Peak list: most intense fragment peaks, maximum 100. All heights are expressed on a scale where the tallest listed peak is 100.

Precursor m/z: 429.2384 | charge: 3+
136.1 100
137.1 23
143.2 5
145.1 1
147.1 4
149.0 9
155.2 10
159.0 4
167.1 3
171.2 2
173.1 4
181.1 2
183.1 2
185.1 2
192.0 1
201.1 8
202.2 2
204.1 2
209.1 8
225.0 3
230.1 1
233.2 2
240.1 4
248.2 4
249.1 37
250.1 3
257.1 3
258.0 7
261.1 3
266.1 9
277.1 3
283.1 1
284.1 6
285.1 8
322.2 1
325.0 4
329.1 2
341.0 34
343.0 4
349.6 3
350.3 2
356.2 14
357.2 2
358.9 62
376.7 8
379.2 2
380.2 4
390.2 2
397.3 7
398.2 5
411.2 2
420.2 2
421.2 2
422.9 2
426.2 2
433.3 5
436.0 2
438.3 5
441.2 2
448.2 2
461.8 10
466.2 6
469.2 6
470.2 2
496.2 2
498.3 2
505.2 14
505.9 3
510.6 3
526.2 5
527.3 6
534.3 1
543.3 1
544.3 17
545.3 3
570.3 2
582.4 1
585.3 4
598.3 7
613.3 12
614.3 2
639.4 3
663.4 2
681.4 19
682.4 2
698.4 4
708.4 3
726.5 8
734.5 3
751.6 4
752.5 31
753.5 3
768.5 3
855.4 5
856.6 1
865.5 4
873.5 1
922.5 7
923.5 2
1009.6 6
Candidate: YLSGIAHFLEK(+8) (prob. 99%)
Modified residues: a heavy SILAC label on K11
Molecular formula: C55[13C]6H92N12[15N]2O16
Precursor mass error: -1.9 ppm
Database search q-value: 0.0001
From protein: Mitochondrial-processing peptidase subunit alpha (PMPCA, Q10713)
Residues: 104-114
Annotation: 155.2 = y1 +K(+8) | 397.3 = y3 +LE | 544.3 = y4 +F | 681.4 = y5 +H | 341.0 = y5++ | 752.5 = y6 +A | 865.5 = y7 +I | 433.3 = y7++ | 922.5 = y8 +G | 461.8 = y8++ | 1009.6 = y9 +S | 505.2 = y9++ | 277.1 = b2 +YL | 534.3 = b5 +SGI | 266.1 = y2-H2O | 527.3 = y4-NH3 | 249.1 = a2 | 136.1 = imm. Y | 545.3 = y4 13C | 682.4 = y5 13C | 753.5 = y6 13C | 923.5 = y8 13C

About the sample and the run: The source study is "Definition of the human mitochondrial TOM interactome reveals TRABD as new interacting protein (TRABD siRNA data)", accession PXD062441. The material is from Homo sapiens. The study maps the human mitochondrial TOM complex interactome and identifies TRABD as a new interactor. In this dataset, HEK293 cells were treated with TRABD siRNA or non-targeting siRNA, SILAC labelled, and lysates were mixed to measure the effect of TRABD knockdown on the cellular proteome, in four biological replicates with a label switch. Experimental condition: strain: HEK293 Flp-In T-REx; material: whole cell lysate; medium: SILAC DMEM high glucose with 10% dialyzed FBS; time: 72 h after siRNA transfection; silac mix: TRABD siRNA versus non-targeting siRNA. Digestion enzyme: trypsin. Spectra were acquired by HCD fragmentation; the instrument was Orbitrap Ascend. Fragment masses are of low resolution, good to about 0.5 m/z.